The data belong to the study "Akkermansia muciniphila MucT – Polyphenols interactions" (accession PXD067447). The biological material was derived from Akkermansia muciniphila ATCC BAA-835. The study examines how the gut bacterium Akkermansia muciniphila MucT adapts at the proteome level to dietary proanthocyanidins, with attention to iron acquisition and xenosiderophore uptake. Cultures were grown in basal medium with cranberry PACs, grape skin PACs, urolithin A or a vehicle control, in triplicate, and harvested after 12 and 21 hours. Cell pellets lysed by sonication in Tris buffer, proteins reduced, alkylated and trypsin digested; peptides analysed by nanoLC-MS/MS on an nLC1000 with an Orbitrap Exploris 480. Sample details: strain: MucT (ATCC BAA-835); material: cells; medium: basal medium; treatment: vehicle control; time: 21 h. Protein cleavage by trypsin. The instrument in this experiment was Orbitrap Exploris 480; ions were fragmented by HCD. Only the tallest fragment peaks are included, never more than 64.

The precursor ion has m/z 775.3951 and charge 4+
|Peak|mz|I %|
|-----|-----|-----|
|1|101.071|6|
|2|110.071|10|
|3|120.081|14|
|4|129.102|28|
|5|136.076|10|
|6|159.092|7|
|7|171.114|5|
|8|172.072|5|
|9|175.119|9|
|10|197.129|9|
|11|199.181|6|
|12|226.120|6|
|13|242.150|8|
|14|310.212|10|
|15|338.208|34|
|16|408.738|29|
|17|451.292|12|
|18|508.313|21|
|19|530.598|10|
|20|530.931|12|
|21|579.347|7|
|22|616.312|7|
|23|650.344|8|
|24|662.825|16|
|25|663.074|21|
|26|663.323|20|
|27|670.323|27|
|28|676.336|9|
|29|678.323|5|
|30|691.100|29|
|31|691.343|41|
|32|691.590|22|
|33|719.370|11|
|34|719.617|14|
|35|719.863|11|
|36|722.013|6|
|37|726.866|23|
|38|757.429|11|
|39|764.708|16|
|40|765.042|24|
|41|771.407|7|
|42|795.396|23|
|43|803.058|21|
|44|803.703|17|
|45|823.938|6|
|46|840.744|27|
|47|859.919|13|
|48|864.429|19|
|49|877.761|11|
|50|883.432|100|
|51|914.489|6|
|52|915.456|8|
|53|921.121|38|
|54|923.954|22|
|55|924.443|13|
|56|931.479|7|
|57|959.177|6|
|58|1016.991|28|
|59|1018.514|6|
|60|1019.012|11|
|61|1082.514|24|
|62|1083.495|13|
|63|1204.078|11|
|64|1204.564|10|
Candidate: (pyro)-QIILGAIDKMWQEHLYNMDSLREGVR
Probability correct: 99%
Mods: cyclisation to pyroglutamate on the N-terminus
Formula: C137H216N38O40S2
Intensity explained: 70%
Backbone bonds with an ion: 18 of 25
Order not fixed by the main ion series: Q1-I2, Y16-N17, S20-V25
Ion assignments: imm(Q) = 101.071, imm(H) = 110.071, imm(Y) = 136.076, imm(W) = 159.092, internal LG = 171.114, y1 = 175.119, a2 = 197.129, internal LGA = 242.150, a3 = 310.212, b3 = 338.208, y7^2+ = 408.738, b4 = 451.292, b5 = 508.313, y13^3+ = 530.598, y13^3+ 13C = 530.931, b6 = 579.347, y15^3+ = 616.312, y11^2+ = 670.323, y16^3+ = 678.323, y23^4+ = 691.100, y24^4+ = 719.370, y24^4+ 13C = 719.617, y24^4+ 13C2 = 719.863, y17^3+ = 722.013, y12^2+ = 726.866, y18^3+ = 764.708, y18^3+ 13C = 765.042, y13^2+ = 795.396, y19^3+ = 803.058, b14^2+ = 823.938, y20^3+ = 840.744, y14^2+ = 859.919, y21^3+ = 864.429, y22^3+ = 883.432, y23^3+ = 921.121, y15^2+ = 923.954, y8 = 931.479, y16^2+ = 1016.991, b17^2+ = 1019.012, y17^2+ = 1082.514, y19^2+ = 1204.078